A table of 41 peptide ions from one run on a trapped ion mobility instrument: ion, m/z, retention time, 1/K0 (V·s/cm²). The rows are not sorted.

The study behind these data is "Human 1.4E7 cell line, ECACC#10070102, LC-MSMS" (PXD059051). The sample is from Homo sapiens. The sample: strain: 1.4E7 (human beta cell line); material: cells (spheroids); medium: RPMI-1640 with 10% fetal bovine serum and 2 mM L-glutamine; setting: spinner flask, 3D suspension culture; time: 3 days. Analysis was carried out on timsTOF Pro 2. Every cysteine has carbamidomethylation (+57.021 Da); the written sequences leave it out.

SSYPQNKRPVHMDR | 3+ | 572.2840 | 5.3 min | 0.800
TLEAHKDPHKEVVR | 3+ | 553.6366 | 4.2 min | 0.820
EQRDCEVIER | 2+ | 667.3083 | 7.9 min | 0.919
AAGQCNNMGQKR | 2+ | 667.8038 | 6.5 min | 0.911
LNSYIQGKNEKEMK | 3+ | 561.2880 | 8.8 min | 0.817
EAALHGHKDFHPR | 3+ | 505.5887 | 4.6 min | 0.757
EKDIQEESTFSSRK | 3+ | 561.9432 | 8.8 min | 0.809
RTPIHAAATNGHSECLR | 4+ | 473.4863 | 6.4 min | 0.813
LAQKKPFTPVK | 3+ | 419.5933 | 7.7 min | 0.764
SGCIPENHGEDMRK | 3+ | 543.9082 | 6.7 min | 0.778
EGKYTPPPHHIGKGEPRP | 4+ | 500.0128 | 7.3 min | 0.818
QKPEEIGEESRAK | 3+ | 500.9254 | 4.9 min | 0.782
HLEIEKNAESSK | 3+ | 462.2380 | 6.2 min | 0.762
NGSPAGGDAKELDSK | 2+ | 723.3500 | 6.7 min | 0.947
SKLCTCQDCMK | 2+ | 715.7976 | 6.7 min | 0.956
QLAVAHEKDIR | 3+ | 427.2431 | 8.5 min | 0.758
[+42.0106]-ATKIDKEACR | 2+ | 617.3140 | 7.7 min | 0.911
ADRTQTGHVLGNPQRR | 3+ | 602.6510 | 5.2 min | 0.837
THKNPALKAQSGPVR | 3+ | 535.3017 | 4.6 min | 0.815
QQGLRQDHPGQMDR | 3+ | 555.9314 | 5.9 min | 0.769
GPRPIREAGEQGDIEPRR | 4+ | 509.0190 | 8.8 min | 0.804
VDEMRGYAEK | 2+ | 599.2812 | 8.8 min | 0.879
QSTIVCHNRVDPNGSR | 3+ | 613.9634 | 7.4 min | 0.824
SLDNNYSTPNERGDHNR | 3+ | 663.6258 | 7.7 min | 0.833
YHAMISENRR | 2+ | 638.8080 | 6.9 min | 0.923
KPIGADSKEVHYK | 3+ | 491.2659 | 5.6 min | 0.761
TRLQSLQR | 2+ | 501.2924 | 7.9 min | 0.826
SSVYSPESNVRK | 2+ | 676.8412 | 8.8 min | 0.944
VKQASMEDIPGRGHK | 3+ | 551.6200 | 8.3 min | 0.816
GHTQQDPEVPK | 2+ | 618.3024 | 5.8 min | 0.868
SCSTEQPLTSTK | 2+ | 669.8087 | 8.4 min | 0.911
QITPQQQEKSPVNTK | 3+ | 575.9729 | 8.7 min | 0.821
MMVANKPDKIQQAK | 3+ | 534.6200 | 8.7 min | 0.814
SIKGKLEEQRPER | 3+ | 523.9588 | 6.5 min | 0.768
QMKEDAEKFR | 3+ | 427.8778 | 7.2 min | 0.759
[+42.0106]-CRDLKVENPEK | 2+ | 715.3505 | 6.4 min | 0.934
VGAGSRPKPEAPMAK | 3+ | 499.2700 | 7.0 min | 0.839
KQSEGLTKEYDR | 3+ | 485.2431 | 6.2 min | 0.772
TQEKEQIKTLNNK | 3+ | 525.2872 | 5.4 min | 0.792
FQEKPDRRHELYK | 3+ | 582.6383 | 6.0 min | 0.772
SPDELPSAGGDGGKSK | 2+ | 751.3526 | 8.7 min | 0.965